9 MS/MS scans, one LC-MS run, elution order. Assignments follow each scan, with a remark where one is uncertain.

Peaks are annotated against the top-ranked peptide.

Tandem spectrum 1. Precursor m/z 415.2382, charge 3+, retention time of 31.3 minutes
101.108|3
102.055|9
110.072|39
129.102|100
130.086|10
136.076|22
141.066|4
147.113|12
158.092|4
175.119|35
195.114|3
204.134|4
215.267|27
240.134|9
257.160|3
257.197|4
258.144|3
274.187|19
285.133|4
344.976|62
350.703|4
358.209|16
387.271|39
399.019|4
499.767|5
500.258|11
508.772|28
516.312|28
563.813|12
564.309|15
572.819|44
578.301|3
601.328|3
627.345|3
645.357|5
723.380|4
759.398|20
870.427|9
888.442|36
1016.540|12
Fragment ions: no assignments
Ranked matches: unassigned
Neutral mass: 1242.693 Da

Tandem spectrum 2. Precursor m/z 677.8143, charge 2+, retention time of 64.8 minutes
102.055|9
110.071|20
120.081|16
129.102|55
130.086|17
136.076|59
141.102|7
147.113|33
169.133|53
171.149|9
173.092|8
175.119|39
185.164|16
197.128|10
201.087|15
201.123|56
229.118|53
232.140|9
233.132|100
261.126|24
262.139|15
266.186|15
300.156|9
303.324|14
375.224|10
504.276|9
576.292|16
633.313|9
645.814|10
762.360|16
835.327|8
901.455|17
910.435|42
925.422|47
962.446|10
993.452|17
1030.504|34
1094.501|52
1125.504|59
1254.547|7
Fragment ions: 175.119 -> y1 +R; 504.276 -> y4 +ISE; 633.313 -> y5 +E; 762.360 -> y6 +E; 925.422 -> y7 +Y; 1125.504 -> y9 +AE; 1254.547 -> y10 +E; 229.118 -> b2 +VE; 300.156 -> b3 +A; 201.123 -> a2; 102.055 -> E immonium; 136.076 -> Y immonium
Ranked matches: {"VEAEYEEISER with an M+1 precursor": "99%"}
Matched intensity: 36%
Backbone bonds with an ion: 8 of 10
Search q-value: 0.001
Neutral mass: 1353.614 Da (M+1 peak)

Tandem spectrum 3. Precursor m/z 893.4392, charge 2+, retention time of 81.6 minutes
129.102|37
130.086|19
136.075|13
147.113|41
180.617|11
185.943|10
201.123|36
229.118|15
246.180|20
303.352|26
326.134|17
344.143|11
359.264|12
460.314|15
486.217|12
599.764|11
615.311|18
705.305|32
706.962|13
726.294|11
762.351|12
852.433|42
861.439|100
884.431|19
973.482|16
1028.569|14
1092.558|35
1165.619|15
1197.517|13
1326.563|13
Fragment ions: no assignments
Ranked matches: not identified
Neutral mass: 1784.864 Da

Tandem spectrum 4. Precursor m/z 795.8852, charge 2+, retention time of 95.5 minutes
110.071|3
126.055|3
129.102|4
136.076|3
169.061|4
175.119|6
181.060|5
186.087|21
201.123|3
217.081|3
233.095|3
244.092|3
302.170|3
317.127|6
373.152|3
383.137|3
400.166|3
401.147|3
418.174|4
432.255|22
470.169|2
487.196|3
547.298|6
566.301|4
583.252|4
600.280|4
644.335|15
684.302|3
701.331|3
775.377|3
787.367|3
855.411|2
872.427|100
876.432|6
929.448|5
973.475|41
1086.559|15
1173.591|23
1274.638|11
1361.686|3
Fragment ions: 175.119 -> y1 +R; 547.298 -> y4 +PFQ; 876.432 -> y7 +NSQ; 787.367 -> p-NH3++
Ranked matches: {"KDDENINSQPFQR": "65%"}
Neutral mass: 1589.756 Da

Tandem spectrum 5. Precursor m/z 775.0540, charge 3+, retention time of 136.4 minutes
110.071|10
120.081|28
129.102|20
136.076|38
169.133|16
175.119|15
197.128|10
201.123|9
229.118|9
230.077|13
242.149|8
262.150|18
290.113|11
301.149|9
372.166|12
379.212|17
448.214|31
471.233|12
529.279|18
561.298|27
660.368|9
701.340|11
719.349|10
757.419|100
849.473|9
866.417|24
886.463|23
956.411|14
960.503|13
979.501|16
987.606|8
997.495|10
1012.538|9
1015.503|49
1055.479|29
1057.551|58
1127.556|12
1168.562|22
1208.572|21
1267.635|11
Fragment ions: 175.119 -> y1 +R; 262.150 -> y2 +S; 448.214 -> y4 +GE; 561.298 -> y5 +I; 660.368 -> y6 +V; 757.419 -> y7 +P; 379.212 -> y7++; 886.463 -> y8 +E; 1015.503 -> y9 +E; 372.166 -> b3 +YAH; 471.233 -> b4 +V; 719.349 -> b6 +TF; 866.417 -> b7 +F; 979.501 -> b8 +L; 1208.572 -> b11 +N(deam)GG; 997.495 -> y9-H2O; 701.340 -> b6-H2O; 169.133 -> internal-PV-CO; 197.128 -> internal-PV; 201.123 -> internal-VT; 229.118 -> internal-LN(deam); 230.077 -> internal-N(deam)GG; 110.071 -> H immonium; 120.081 -> F immonium; 136.076 -> Y immonium
Ranked matches: {"YAHVTFFLN(deam)GGVEEPVIGESR with an M+1 precursor": "90%"}
Matched intensity: 68%
Backbone bonds with an ion: 14 of 20
Neutral mass: 2322.140 Da (M+1 peak)

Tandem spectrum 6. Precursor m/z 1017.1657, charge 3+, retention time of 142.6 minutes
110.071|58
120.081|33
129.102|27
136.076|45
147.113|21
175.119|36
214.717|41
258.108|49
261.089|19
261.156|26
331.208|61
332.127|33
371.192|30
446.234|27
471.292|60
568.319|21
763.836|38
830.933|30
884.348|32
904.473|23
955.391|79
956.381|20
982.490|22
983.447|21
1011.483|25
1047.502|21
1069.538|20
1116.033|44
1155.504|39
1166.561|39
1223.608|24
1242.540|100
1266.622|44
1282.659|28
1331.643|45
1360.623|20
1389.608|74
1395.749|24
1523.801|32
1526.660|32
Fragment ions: 175.119 -> y1 +R; 331.208 -> y3 +VG; 446.234 -> y4 +D; 884.348 -> y7 +C(cam)YD; 955.391 -> y8 +A; 1155.504 -> y10 +SI; 1242.540 -> y11 +S; 1389.608 -> y12 +F; 110.071 -> H immonium; 120.081 -> F immonium; 136.076 -> Y immonium
Ranked matches: {"GSTLESLTHLNVLEYFSSIAC(cam)YDDVGR with an M+3 precursor": "85%"}
Matched intensity: 40%
Backbone bonds with an ion: 8 of 26
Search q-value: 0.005
Neutral mass: 3048.475 Da (M+3 peak)

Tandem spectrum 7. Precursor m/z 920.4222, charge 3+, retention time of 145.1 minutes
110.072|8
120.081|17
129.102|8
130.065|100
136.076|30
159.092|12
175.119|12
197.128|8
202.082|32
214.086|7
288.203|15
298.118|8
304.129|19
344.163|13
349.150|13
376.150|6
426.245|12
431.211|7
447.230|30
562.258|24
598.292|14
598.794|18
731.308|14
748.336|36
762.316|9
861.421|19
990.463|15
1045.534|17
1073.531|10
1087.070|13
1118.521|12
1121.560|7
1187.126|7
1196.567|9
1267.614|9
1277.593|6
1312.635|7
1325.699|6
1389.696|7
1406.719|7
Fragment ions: 175.119 -> y1 +R; 447.230 -> y4 +SNA; 562.258 -> y5 +D; 748.336 -> y6 +W; 861.421 -> y7 +I; 431.211 -> y7++; 990.463 -> y8 +E; 1118.521 -> y9 +Q; 202.082 -> b2 +SN; 349.150 -> b3 +F; 731.308 -> y6-NH3; 1277.593 -> b11-H2O; 110.072 -> H immonium; 120.081 -> F immonium; 136.076 -> Y immonium; 159.092 -> W immonium
Ranked matches: {"SNFM(ox)SYLIHSVW(diox)QQEIWDSNAR": "35%"}
Neutral mass: 2758.245 Da

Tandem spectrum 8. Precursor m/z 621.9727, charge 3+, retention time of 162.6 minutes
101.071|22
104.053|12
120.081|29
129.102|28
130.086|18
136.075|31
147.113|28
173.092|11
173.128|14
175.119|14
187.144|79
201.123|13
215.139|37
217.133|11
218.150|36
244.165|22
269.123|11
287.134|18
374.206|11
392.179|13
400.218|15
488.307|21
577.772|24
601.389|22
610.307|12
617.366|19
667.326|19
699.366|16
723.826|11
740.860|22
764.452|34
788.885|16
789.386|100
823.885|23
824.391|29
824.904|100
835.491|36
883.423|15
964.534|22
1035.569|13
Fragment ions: 175.119 -> y1 +R; 789.386 -> y13++; 824.904 -> y14++ +A; 287.134 -> b3 +NTA; 400.218 -> b4 +I; 269.123 -> b3-H2O; 136.075 -> Y immonium
Ranked matches: {"NTAINWKNPADDVSYR": "65%"}
Neutral mass: 1862.896 Da

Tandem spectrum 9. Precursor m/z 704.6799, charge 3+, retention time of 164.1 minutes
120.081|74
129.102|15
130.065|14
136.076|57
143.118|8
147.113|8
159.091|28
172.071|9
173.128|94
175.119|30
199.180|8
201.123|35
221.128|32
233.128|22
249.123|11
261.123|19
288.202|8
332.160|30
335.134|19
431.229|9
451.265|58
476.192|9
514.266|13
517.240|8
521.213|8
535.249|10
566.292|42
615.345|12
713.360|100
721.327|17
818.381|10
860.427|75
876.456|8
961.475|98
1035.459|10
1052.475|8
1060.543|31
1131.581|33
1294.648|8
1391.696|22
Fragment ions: 175.119 -> y1 +R; 566.292 -> y4 +D(me)YV; 713.360 -> y5 +F; 860.427 -> y6 +F; 961.475 -> y7 +T; 1060.543 -> y8 +V; 1131.581 -> y9 +A; 1294.648 -> y10 +Y; 1391.696 -> y11 +P; 201.123 -> b2 +TV; 535.249 -> b5 +GNY; 721.327 -> b6 +W; 818.381 -> b7 +P; 1052.475 -> b9 +YA; 517.240 -> b5-H2O; 1035.459 -> b9-NH3; 173.128 -> a2; 172.071 -> internal-GN; 221.128 -> internal-TF-CO; 233.128 -> internal-PY-CO; 249.123 -> internal-TF; 261.123 -> internal-PY; 332.160 -> internal-PYA; 335.134 -> internal-GNY; 431.229 -> internal-PYAV; 521.213 -> internal-GNYW; 120.081 -> F immonium; 136.076 -> Y immonium; 159.091 -> W immonium
Ranked matches: {"TVGNYWPYAVTFFD(me)YVR": "35%", "TVGNYWPYAVTFFDYVR(me)": "25%"}
Neutral mass: 2111.018 Da

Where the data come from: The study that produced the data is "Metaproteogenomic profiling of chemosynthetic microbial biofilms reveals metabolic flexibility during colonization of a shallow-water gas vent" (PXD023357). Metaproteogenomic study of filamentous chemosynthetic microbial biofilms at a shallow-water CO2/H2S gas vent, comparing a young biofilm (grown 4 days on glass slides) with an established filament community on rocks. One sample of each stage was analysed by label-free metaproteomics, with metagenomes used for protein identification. Conditions of this sample: organism: microbial mat metagenome (Epsilon- and Gammaproteobacteria); material: filamentous microbial biofilm; setting: shallow-water marine gas vent, about 3 m depth; extract: total protein, Laemmli buffer and urea, in-gel trypsin digest; method: label-free nanoLC-MS/MS, C18, Q Exactive HF, data-dependent acquisition. Proteins were subjected to digestion with trypsin.